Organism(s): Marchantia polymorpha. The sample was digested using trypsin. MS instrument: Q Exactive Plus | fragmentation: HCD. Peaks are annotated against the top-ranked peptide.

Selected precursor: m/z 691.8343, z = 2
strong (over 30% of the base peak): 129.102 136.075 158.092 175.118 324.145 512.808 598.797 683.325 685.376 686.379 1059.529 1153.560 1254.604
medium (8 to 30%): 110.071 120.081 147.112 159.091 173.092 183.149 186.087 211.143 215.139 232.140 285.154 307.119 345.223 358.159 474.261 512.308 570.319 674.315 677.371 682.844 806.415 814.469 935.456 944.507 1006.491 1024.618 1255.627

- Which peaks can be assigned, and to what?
  175.118 → y1
232.140 → y2
345.223 → y3
474.261 → y4
944.507 → y8
1059.529 → y9
598.797 → y10²⁺
324.145 → b2
158.092 → y1-NH3
570.319 → y5-NH3
683.325 → prec-NH3²⁺
358.159 → int(DEL)
110.071 → immonium H
159.091 → immonium W

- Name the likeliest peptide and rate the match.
  WHDDELIEIGR (fairly confident)
Probable co-eluting peptide: KTFAEEVNAAFR/2 at m/z 691.86, with y6 677.371, y7 806.415, y8 935.456, y9 1006.491, y10 1153.560, y11 1254.604